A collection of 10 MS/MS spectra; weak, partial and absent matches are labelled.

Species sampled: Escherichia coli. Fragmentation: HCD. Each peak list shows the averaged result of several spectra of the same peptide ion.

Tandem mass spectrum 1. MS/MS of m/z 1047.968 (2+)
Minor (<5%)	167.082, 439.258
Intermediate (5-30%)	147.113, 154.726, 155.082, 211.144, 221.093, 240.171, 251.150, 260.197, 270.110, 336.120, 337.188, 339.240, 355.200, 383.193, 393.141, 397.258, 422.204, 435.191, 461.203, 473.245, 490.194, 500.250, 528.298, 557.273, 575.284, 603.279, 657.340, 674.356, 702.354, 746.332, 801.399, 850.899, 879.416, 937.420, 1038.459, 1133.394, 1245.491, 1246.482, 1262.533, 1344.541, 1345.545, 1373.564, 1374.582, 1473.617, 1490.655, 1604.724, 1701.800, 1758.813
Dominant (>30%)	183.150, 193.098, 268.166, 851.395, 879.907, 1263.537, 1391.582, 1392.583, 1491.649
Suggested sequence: GYDGPIVECEKCGSEMHLK (very strong)
Labelled peaks: 147.113: y1; 260.197: y2; 397.258: y3; 528.298: y4; 657.340: y5; 801.399: y7; 221.093: b2; 336.120: b3; 393.141: b4; 490.194: b5; 603.279: b6; 702.354: b7; 193.098: a2; 575.284: a6; 674.356: a7

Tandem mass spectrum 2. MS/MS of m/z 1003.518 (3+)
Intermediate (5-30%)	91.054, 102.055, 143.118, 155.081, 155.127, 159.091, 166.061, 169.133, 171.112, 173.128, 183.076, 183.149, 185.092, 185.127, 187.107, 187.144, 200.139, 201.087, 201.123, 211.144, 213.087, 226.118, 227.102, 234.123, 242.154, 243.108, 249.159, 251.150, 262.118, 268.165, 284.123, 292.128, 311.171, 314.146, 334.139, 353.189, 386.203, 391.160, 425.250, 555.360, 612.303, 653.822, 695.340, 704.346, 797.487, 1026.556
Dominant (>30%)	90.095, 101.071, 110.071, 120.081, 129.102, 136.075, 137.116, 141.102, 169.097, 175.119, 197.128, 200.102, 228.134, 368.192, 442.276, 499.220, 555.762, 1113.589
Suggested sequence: AGNDANR(+43.01)QELLTTLQNLSNDELLPVAR (strong)
Labelled peaks: 175.119: y1; 442.276: y4; 555.360: y5; 797.487: y7; 1026.556: y9; 1113.589: y10; 243.108: b3; 425.250: y4-NH3; 101.071: a2; 102.055: Imm-E

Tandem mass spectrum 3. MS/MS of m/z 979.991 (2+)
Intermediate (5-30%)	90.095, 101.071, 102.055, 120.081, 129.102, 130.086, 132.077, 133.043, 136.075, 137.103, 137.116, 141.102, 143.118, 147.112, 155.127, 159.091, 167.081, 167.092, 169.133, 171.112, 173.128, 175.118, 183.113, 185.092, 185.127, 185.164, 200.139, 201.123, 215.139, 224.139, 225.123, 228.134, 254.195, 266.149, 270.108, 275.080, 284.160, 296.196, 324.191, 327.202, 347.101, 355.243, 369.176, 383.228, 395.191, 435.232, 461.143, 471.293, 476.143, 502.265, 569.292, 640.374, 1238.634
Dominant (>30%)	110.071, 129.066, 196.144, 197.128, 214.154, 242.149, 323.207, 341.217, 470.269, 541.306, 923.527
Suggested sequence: QIVLNC(+57.02)GEEPSVVAN(+0.98)TVK(+0.98) (very weak) or QIVLN(+0.98)C(+57.02)GEEPSVVANTVK(+0.98) (very weak)
The doubt is over which residue is modified.
Labelled peaks for the leading candidate: 242.149: b2; 341.217: b3; 130.086: y1-H2O; 224.139: b2-H2O; 225.123: b2-NH3; 323.207: b3-H2O; 324.191: b3-NH3; 101.071: a1; 214.154: a2; 266.149: int PSV-H2O; 284.160: int PSV; 327.202: int VLN; 347.101: int C(+57.02)GE; 383.228: int PSVV; 461.143: int NC(+57.02)GE; 476.143: int C(+57.02)GEE; 569.292: int PSVVAN(+0.98); 102.055: Imm-E; 133.043: Imm-C(cam)

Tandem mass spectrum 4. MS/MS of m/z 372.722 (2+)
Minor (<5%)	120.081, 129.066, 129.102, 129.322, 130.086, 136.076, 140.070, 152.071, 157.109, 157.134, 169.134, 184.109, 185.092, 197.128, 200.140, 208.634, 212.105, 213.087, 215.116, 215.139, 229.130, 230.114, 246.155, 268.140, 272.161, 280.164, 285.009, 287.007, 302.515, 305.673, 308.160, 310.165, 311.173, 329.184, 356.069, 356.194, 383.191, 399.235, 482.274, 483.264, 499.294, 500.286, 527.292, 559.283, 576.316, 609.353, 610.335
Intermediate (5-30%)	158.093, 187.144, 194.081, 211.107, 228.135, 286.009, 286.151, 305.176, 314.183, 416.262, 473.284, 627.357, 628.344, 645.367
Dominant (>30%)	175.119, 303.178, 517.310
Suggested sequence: VQTIGAR (very strong)
Labelled peaks: 175.119: y1; 246.155: y2; 303.178: y3; 416.262: y4; 208.634: y4^2; 517.310: y5; 645.367: y6; 228.135: b2; 329.184: b3; 157.109: y1-H2O; 158.093: y1-NH3; 229.130: y2-NH3; 286.151: y3-NH3; 399.235: y4-NH3; 500.286: y5-NH3; 627.357: y6-H2O; 628.344: y6-NH3; 314.183: y6-H2O^2; 211.107: b2-NH3; 311.173: b3-H2O; 200.140: a2; 129.066: int GA; 187.144: int TI-CO; 197.128: int TI-H2O; 212.105: int QT-H2O; 215.139: int TI; 230.114: int QT; 272.161: int TIG

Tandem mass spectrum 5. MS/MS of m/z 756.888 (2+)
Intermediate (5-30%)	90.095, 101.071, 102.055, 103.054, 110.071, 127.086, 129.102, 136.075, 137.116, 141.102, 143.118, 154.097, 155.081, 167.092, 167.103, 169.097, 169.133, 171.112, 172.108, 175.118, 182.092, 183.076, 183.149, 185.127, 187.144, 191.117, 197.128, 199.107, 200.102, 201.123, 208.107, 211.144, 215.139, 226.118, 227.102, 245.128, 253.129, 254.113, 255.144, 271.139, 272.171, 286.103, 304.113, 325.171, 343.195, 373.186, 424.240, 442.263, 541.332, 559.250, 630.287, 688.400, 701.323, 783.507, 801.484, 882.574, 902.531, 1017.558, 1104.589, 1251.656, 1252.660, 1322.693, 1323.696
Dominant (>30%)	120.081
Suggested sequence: Q(+0.98)AAFSN(+0.98)TIFVVGTR (weak)
Labelled peaks: 175.118: y1; 183.076: b2-H2O; 254.113: b3-H2O; 102.055: a1; 120.081: Imm-F

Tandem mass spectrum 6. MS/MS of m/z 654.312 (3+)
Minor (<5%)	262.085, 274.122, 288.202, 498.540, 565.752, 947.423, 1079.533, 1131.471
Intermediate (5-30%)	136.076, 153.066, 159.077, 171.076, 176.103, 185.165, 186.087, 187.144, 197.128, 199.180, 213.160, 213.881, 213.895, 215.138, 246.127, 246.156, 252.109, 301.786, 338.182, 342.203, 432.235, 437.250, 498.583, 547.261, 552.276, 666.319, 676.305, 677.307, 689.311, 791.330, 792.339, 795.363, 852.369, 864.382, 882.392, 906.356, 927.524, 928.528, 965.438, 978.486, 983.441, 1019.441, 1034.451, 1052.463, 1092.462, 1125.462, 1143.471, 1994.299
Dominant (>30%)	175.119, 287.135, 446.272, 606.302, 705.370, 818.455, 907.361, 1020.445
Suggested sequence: LSHVDNESTC(+57.02)IVC(+57.02)GTIR (moderate) or LSHVDNESTC(+57.02)IVC(+57.02)GTLR (very weak)
Labelled peaks for the leading candidate: 175.119: y1; 288.202: y2; 446.272: y4; 606.302: y5; 705.370: y6; 818.455: y7; 978.486: y8; 1079.533: y9; 338.182: b3; 437.250: b4; 552.276: b5; 666.319: b6; 795.363: b7; 882.392: b8; 983.441: b9; 1143.471: b10; 864.382: b8-H2O; 965.438: b9-H2O; 1125.462: b10-H2O; 159.077: int GT; 185.165: int IV-CO; 187.144: int TI-CO; 197.128: int TI-H2O; 213.160: int IV; 215.138: int TI; 246.127: int C(+57.02)I-CO; 262.085: int TC(+57.02); 274.122: int C(+57.02)I

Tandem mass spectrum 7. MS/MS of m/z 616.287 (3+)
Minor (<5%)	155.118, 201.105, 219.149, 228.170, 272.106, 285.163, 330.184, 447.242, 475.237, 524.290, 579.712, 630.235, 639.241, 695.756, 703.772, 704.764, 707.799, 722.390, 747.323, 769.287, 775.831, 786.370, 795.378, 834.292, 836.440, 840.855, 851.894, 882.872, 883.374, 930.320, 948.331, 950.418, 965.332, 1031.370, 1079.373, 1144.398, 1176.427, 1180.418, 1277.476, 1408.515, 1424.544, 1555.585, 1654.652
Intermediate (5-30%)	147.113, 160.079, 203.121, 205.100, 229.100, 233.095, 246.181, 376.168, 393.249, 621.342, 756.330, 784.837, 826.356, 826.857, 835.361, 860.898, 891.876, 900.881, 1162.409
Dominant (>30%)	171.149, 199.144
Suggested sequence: VVM(+15.99)TGPS(+79.97)KDNTPMFVK (weak) or VVM(+15.99)T(+79.97)GPSKDNTPMFVK (very weak)
The doubt is over which residue is modified.
Labelled peaks for the leading candidate: 147.113: y1; 246.181: y2; 393.249: y3; 524.290: y4; 621.342: y5; 722.390: y6; 836.440: y7; 199.144: b2; 228.170: y2-H2O; 171.149: a2; 201.105: int PM-CO; 229.100: int PM; 376.168: int PMF; 475.237: int PMFV

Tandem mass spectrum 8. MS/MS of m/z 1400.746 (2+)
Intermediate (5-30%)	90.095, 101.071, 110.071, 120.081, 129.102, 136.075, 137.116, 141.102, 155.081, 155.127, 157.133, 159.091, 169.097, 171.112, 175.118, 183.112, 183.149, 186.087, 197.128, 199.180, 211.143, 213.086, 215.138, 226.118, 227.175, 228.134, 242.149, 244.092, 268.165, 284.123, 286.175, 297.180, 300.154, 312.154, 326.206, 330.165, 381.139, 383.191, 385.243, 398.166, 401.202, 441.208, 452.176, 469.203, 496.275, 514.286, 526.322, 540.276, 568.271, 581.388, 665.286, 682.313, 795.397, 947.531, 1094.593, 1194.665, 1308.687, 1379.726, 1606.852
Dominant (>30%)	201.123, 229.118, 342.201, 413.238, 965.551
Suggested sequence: DLLAITPGENAVNIADVEPASELFK(+8.01)R(+10.01) (strong)
Labelled peaks: 581.388: y4; 965.551: y8; 1094.593: y9; 1379.726: y12; 1606.852: y14; 229.118: b2; 342.201: b3; 413.238: b4; 526.322: b5; 1308.687: b13; 201.123: a2; 385.243: a4; 141.102: int PA-CO; 155.081: int PG; 169.097: int PA; 171.112: int AV; 186.087: int NA; 197.128: int IT-H2O; 199.180: int LL-CO; 215.138: int IT; 227.175: int LL; 228.134: int NI; 244.092: int EN; 268.165: int AIT-H2O; 284.123: int PGE; 286.175: int AIT; 300.154: int IAD; 312.154: int SEL-H2O; 330.165: int SEL; 398.166: int PGEN; 401.202: int ASEL; 469.203: int PGENA; 568.271: int PGENAV; 120.081: Imm-F

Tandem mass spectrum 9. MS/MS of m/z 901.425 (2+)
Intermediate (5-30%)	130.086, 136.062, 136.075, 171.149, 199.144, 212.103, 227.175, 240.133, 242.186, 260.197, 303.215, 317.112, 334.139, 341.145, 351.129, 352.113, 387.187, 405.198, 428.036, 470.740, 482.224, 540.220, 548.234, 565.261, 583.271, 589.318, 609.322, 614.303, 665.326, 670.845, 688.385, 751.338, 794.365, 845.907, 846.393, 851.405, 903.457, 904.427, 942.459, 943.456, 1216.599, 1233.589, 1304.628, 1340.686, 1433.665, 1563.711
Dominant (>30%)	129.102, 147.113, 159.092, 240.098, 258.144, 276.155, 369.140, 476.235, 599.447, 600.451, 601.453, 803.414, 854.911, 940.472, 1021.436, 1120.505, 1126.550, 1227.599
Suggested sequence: M(+15.99)ANELTWHDVLAEEK (very strong)
Labelled peaks: 147.113: y1; 276.155: y2; 405.198: y3; 476.235: y4; 589.318: y5; 688.385: y6; 803.414: y7; 940.472: y8; 470.740: y8^2; 1126.550: y9; 1227.599: y10; 614.303: y10^2; 1340.686: y11; 670.845: y11^2; 129.102: y1-H2O; 130.086: y1-NH3; 258.144: y2-H2O; 387.187: y3-H2O; 540.220: int TWHD; 159.092: Imm-W

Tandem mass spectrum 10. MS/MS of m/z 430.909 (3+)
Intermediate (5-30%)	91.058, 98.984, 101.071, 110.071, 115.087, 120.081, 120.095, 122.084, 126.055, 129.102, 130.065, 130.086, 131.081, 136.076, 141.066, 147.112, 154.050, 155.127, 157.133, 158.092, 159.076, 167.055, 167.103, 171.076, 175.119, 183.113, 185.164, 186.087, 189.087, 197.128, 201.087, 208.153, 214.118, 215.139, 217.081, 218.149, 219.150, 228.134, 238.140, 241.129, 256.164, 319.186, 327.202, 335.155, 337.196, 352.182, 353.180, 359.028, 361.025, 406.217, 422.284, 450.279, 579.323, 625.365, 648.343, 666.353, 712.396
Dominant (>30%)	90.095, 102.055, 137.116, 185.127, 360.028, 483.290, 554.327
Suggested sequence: K(+8.01)AELESAALNAR(+10.01) (very strong)
Labelled peaks: 185.127: y1; 256.164: y2; 483.290: y4; 554.327: y5; 625.365: y6; 712.396: y7; 208.153: b2; 337.196: b3; 450.279: b4; 579.323: b5; 666.353: b6; 353.180: y3-NH3; 319.186: b3-H2O; 648.343: b6-H2O; 422.284: a4; 102.055: Imm-E